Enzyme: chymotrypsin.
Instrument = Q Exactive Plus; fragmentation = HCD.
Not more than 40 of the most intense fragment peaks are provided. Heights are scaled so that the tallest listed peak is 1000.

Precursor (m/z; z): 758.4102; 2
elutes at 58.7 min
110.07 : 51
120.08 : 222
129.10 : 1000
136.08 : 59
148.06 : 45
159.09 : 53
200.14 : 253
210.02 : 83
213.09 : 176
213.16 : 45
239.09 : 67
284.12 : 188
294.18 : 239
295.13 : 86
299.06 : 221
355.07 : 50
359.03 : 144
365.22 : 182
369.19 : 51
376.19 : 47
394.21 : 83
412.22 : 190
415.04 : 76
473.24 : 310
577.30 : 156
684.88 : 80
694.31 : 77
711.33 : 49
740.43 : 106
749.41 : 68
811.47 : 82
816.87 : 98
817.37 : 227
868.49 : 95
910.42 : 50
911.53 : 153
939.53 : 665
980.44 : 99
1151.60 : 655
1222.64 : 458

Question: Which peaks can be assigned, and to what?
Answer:
y2	294.18
y3	365.22
y5	577.30
b2	213.16
b6	740.43
b7	811.47
b8	868.49
b9	939.53
b11	1151.60
b12	1222.64
a9	911.53
precursor-H2O++	749.41
internal-AK	200.14
internal-PD	213.09
internal-APD	284.12
internal-PDAK	412.22
F immonium	120.08

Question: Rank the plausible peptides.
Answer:
1) VLIREEAGAPDAKF (very high, 99%)

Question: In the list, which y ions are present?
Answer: y2, y3 and y5.

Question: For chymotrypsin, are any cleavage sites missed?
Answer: 1, C-terminal to L2.

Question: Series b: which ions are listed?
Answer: b2, b6, b7, b8, b9, b11 and b12.

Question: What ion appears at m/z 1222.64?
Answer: The signal at m/z 1222.64 is annotated b12: the first 12 residues (VLIREEAGAPDA), charge 1+.